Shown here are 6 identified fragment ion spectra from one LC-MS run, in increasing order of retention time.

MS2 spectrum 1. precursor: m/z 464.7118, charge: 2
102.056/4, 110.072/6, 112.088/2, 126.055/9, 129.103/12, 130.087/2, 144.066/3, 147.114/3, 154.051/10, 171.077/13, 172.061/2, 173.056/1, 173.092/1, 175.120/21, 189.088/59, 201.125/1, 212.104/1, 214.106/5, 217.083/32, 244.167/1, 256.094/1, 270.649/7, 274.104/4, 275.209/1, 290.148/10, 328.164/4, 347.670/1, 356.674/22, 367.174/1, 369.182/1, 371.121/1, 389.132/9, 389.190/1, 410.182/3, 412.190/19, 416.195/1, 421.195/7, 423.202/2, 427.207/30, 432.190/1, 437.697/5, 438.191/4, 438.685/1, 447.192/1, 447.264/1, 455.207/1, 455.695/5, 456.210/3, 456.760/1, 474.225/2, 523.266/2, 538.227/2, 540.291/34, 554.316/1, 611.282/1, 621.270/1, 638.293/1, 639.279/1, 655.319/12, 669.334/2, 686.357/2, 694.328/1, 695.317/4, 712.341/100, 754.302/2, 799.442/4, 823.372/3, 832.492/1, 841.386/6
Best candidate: SEGDIHDR (almost certain, 99%)
Elemental formula: C36H57N13O16; Calculated monoisotopic mass: 927.4046 Da; Mass error: +4.8 ppm
Fragment matches: 712.34 (y6), 189.09 (a2), 540.29 (y4), 217.08 (b2), 427.21 (y3), 356.67 (y6++), 175.12 (y1), 412.19 (y7-H2O++), 655.32 (y5), 290.15 (y2), 389.13 (b4), 421.20 (y7++), 270.65 (y4++), 110.07 (imm. H), 841.39 (y7), 695.32 (y6-NH3), 102.06 (imm. E), 274.10 (b3), 328.16 (y5++), 823.37 (y7-H2O), 410.18 (y3-NH3), 423.20 (internal GDIH), 112.09 (imm. R-NH3), 754.30 (b7), 523.27 (y4-NH3), 639.28 (b6), 638.29 (y5-NH3), 347.67 (y6-H2O++), 256.09 (b3-H2O), 611.28 (a6), 371.12 (b4-H2O), 694.33 (y6-H2O), 173.06 (internal GD), 621.27 (b6-H2O)

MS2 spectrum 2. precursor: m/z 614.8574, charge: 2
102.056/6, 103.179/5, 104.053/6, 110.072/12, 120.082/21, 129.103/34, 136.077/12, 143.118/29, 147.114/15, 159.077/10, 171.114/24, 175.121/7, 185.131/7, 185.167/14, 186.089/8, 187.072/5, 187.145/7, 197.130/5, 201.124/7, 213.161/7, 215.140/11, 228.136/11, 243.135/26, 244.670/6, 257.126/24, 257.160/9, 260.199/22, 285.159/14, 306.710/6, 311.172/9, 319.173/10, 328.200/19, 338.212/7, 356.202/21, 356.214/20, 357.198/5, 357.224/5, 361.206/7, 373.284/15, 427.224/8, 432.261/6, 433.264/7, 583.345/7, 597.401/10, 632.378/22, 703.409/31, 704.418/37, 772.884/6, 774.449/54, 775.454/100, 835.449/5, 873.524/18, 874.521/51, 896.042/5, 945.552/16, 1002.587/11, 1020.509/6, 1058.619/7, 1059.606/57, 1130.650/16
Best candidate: VAGGAVAASLLSGR (almost certain, 99%)
Elemental formula: C52H93N17O17; Calculated monoisotopic mass: 1227.6935 Da; Mass error: +5.5 ppm
Fragment matches: 774.45 (y8), 703.41 (y7), 143.12 (a2), 171.11 (b2), 257.13 (internal AGGA), 632.38 (y6), 873.52 (y9), 285.16 (b4), 228.14 (b3), 319.17 (y3), 186.09 (internal AGG), 175.12 (y1), 432.26 (y4)

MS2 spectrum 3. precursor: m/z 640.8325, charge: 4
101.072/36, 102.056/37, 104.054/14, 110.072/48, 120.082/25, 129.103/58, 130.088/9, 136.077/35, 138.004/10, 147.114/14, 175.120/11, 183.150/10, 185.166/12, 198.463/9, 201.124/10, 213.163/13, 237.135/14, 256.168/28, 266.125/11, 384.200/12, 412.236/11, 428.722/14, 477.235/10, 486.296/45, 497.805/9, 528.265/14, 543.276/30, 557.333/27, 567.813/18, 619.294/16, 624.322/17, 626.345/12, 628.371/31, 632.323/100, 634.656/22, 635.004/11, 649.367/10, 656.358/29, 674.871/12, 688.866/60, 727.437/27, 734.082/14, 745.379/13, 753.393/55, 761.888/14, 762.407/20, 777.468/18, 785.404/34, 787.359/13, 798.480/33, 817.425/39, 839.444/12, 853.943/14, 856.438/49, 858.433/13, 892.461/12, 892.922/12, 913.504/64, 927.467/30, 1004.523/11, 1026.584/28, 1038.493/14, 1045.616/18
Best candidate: KDIIAVHPEMEIEQAAEIMHQK (almost certain, 99%)
Elemental formula: C111H182N30O35S2; Calculated monoisotopic mass: 2559.2825 Da; Mass error: +7.2 ppm
Fragment matches: 632.32 (b11++), 688.87 (b12++), 129.10 (y1-H2O), 753.39 (b13++), 856.44 (y7), 110.07 (imm. H), 817.43 (b14++), 102.06 (imm. E), 101.07 (imm. Q), 785.40 (y6), 543.28 (y4), 927.47 (y8), 656.36 (y5), 567.81 (b10++), 777.47 (b7), 528.27 (y9++), 1038.49 (y9-NH3), 237.14 (internal VH), 147.11 (y1), 428.72 (y7++), 104.05 (imm. M), 384.20 (y6-H2O++), 412.24 (y3), 266.13 (internal HQ), 130.09 (y1-NH3)

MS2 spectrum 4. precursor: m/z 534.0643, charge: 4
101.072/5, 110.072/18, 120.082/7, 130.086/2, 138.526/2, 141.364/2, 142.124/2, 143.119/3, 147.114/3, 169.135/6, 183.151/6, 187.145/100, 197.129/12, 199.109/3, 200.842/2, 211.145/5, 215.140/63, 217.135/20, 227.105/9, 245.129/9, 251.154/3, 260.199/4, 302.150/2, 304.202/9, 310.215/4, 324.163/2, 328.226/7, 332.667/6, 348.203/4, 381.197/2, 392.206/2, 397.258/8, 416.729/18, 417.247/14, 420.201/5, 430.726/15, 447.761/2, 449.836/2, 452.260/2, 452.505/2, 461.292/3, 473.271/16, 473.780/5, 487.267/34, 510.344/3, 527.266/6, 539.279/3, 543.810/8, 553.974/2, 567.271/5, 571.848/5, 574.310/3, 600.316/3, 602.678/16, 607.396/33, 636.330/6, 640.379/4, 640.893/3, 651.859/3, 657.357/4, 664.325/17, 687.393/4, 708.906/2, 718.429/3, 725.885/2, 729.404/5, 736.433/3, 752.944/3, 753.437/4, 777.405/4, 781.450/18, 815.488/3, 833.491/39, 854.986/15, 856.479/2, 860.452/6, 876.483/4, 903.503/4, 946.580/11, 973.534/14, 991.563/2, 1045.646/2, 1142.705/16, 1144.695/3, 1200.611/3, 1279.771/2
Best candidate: TILPFGPQHPVLPEPLHLK (almost certain, 99%)
Elemental formula: C103H161N25O24; Calculated monoisotopic mass: 2132.2146 Da; Mass error: +6.3 ppm
Fragment matches: 187.15 (a2), 215.14 (b2), 833.49 (y7), 487.27 (b9-H2O++), 607.40 (y5), 217.14 (internal PF-CO), 110.07 (imm. H), 781.45 (y14++), 664.33 (internal PFGPQH), 602.68 (y16+++), 1142.71 (y10), 854.99 (y15++), 417.25 (y7++), 973.53 (b9-H2O), 197.13 (b2-H2O), 946.58 (y8), 304.20 (y5++), 227.11 (internal PE), 245.13 (internal PF), 397.26 (y3), 328.23 (b3), 120.08 (imm. F), 183.15 (internal LP-CO), 527.27 (internal PFGPQ), 571.85 (y10++), 211.15 (internal LP), 420.20 (internal GPQH), 101.07 (imm. Q), 260.20 (y2), 903.50 (y16++), 640.38 (y11++), 310.22 (b3-H2O), 348.20 (internal PLH), 251.15 (internal LH), 815.49 (y7-H2O), 461.29 (internal PLHL), 199.11 (internal PE-CO), 718.43 (y6-H2O), 736.43 (y6), 147.11 (y1), 752.94 (y13++), 510.34 (y4), 1045.65 (y9), 302.15 (internal PFG), 1279.77 (y11), 452.26 (y16++++), 130.09 (y1-NH3)

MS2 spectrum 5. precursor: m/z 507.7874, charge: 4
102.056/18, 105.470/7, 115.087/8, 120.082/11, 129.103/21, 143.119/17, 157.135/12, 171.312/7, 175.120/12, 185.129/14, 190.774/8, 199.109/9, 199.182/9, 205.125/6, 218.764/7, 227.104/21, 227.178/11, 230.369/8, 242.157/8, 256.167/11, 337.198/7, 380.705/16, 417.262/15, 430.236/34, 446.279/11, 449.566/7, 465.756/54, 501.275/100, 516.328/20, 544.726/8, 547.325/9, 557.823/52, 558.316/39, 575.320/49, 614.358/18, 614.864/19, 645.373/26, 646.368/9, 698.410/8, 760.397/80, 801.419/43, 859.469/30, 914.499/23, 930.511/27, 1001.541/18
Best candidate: KIGFEPELLAAVDEVNKR (almost certain, 99%)
Elemental formula: C91H150N24O28; Calculated monoisotopic mass: 2027.1051 Da; Mass error: +7.6 ppm
Fragment matches: 501.28 (y9++), 760.40 (y6), 465.76 (y8++), 557.82 (y10++), 575.32 (b5), 801.42 (b7), 430.24 (y7++), 859.47 (y7), 930.51 (y8), 645.37 (y5), 914.50 (b8), 227.10 (internal EP), 516.33 (y4), 614.86 (y11++ 13C), 614.36 (y11++), 1001.54 (y9), 102.06 (imm. E), 380.71 (y6++), 417.26 (y3), 185.13 (internal LA), 157.14 (internal LA-CO), 175.12 (y1), 446.28 (b4), 227.18 (internal LL), 256.17 (internal LAA), 120.08 (imm. F), 199.11 (internal EP-CO), 199.18 (internal LL-CO), 547.33 (a5)

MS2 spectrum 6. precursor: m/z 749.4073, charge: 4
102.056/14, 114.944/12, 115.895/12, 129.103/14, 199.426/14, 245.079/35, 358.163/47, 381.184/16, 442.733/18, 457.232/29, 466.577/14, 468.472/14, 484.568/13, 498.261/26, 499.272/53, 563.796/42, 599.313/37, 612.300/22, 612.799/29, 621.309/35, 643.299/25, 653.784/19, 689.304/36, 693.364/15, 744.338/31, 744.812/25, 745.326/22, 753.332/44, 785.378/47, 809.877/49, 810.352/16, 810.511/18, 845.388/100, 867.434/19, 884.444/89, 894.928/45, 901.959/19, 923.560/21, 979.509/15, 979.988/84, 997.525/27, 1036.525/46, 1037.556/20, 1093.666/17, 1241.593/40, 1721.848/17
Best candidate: VKNNLQIILGLVAIQAEEADSDAERER (highly likely, 90%)
Elemental formula: C127H216N38O45; Calculated monoisotopic mass: 2993.5782 Da; Mass error: +7.3 ppm
Fragment matches: 845.39 (y15++), 979.99 (y18++), 809.88 (y14++), 1036.53 (y19++), 894.93 (y16++), 753.33 (y13++), 689.30 (y12++), 744.81 (y13-NH3++), 653.78 (y11++), 102.06 (imm. E)

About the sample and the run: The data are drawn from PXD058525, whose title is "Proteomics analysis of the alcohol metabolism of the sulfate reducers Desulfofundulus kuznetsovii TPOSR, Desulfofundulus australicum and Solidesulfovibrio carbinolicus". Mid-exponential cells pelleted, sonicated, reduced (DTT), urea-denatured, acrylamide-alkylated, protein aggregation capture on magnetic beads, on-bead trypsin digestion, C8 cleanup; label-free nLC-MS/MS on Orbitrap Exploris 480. The proteins were cleaved with trypsin. The peptide ions were fragmented by HCD; the mass spectrometer was Orbitrap Exploris 480.